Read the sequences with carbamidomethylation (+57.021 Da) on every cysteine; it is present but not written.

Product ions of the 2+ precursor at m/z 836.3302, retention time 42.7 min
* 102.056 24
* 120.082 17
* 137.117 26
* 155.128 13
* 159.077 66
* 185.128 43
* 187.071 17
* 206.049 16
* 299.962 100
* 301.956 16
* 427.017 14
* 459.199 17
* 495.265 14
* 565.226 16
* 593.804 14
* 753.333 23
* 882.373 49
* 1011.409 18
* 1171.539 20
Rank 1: TGEEDEEEFFCNR[Label:13C(6)15N(4)]
Match confidence: near certain
Not ruled out: none close
Formula: C62[13C]6H96N14[15N]4O29S; Theoretical neutral mass: 1670.6394 Da; Backbone bonds with an ion: 6 of 12; From protein: E3 SUMO-protein ligase RanBP2 (RANBP2, P49792); Protein positions: 1186-1198; Neutral mass: 1670.646 Da; Residues whose order the peaks leave open: T1-G2, E3-E6, C11-N12
What each peak is:
102.056  immonium E
120.082  immonium F
159.077  b(2)
185.128  y(1)
187.071  int(GE)
459.199  y(3)
753.333  y(5)
882.373  y(6)
1011.409  y(7)

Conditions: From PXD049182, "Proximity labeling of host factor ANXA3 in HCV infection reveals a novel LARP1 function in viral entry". Recorded for this sample: organism: Homo sapiens; hepatitis C virus; strain: Huh7.5; material: cell lysate streptavidin pull-down; extract: biotinylated proteins, streptavidin enrichment, in-gel trypsin digest. Digest: trypsin. Mass spectrometer Q Exactive, fragmentation HCD.